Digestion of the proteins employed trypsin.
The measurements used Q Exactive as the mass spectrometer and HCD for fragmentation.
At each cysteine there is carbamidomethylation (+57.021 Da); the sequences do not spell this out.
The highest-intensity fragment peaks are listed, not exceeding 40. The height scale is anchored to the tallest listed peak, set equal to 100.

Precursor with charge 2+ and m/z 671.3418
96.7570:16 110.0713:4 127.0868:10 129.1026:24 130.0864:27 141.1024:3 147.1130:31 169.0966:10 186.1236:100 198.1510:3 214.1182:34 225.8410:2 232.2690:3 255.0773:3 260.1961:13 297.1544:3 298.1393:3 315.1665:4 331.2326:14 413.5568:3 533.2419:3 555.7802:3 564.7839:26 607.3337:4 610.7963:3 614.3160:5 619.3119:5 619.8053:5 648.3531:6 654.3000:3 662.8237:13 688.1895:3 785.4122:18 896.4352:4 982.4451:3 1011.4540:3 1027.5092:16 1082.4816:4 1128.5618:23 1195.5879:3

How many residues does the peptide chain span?
The peptide has 12 residues.

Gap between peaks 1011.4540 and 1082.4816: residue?
For a gap of 71.0276, the match is alanine (A), with residue mass 71.0371.

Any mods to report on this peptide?
Nope.

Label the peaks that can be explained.
147.11: y1 +K
260.20: y2 +L
331.23: y3 +A
648.35: y6 +STE
785.41: y7 +H
1027.51: y9 +NQ
1128.56: y10 +T
564.78: y10^2
614.32: y11^2 +V
214.12: b2 +NV
315.17: b3 +T
1011.45: b9
1082.48: b10 +A
129.10: y1-H2O
130.09: y1-NH3
555.78: y10-H2O^2
297.15: b3-H2O
298.14: b3-NH3
186.12: a2
662.82: parent-NH3^2
110.07: imm. H

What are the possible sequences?
NVTNQHSTEALK
Confidence in the match: 99%

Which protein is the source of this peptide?
Importin N-terminal domain-containing protein (TRIADDRAFT_54185, B3RRC4, Trichoplax adhaerens), residues 129 to 140.

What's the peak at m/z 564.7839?
It is y10^2 at m/z 564.7839: the last 10 residues (TNQHSTEALK), charge 2+.

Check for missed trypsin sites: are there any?
No missed cleavages.

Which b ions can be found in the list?
b2, b3, b9 and b10.